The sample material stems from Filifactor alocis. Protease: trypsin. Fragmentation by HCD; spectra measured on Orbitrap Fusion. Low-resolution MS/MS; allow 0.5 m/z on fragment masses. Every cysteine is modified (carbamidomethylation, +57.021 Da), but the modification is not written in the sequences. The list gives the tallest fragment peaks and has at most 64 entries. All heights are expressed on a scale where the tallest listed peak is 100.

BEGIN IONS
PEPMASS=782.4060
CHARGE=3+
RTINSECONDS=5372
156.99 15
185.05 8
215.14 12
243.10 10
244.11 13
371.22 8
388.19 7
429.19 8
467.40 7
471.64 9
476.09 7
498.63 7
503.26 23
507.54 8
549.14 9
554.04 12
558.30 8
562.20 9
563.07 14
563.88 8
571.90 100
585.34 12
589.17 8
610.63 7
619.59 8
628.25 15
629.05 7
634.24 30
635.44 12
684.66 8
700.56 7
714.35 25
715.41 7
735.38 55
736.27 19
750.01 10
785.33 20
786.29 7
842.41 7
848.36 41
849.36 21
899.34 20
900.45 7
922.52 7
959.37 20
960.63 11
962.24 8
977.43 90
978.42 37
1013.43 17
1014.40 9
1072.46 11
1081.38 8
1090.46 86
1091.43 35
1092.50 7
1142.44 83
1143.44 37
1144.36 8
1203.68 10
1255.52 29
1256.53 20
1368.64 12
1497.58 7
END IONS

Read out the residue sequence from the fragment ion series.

The neutral mass is 2344.196 Da for the 3+ precursor at m/z 782.4060.

y series, C-terminal end first, starting from the mass of water plus a proton (19.018):
y ion 388.19: +369.17 = an unread stretch
y ion 503.26: +115.07 = D
y ion 634.24: +130.98 = M
y ion 735.38: +101.14 = T
y ion 848.36: +112.98 = L/I
y ion 977.43: +129.07 = E
y ion 1090.46: +113.03 = L/I
y ion 1203.68: +113.22 = L/I
What is left from the last y ion to MH+: 1141.52 = an unread stretch

Stepping through the b ions from the N-terminus, beginning from a proton (1.007):
b ion 585.34: +584.33 = an unread stretch
b ion 714.35: +129.01 = E
b ion 785.33: +70.98 = A
b ion 842.41: +57.08 = G
b ion 899.34: +56.93 = G
b ion 1013.43: +114.09 = N
b ion 1142.44: +129.01 = E
b ion 1255.52: +113.08 = L/I
b ion 1368.64: +113.12 = L/I
b ion 1497.58: +128.94 = E

From these steps alone: <gap 584.33>EAGGNELLELTMD<gap 369.17>. L stands for leucine or isoleucine, which have the same mass.

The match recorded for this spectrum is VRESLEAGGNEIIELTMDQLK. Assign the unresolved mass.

584.33: VRESL, 584.328 by calculation
369.17: QLK, 369.238 by calculation
Calculated mass 2344.194 Da; observed 2344.196 Da.

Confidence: 99%
Assigned peaks: y3 +QLK 388.19, y4 +D 503.26, y5 +M 634.24, y6 +T 735.38, y7 +L 848.36, y8 +E 977.43, y9 +I 1090.46, y10 +I 1203.68, b5 585.34, b6 +E 714.35, b7 +A 785.33, b8 +G 842.41, b9 +G 899.34, b10 +N 1013.43, b10^2 507.54, b11 +E 1142.44, b11^2 571.90, b12 +I 1255.52, b12^2 628.25, b13 +I 1368.64, b13^2 684.66, b14 +E 1497.58, y2-NH3 243.10, y3-NH3 371.22, y8-H2O 959.37, y9-H2O 1072.46, y5+i 635.44, b6+i 715.41, y6+i 736.27, b7+i 786.29, y7+i 849.36, b9+i 900.45, y8+i 978.42, b10+i 1014.40, y9+i 1091.43, b11+i 1143.44, b12+i 1256.53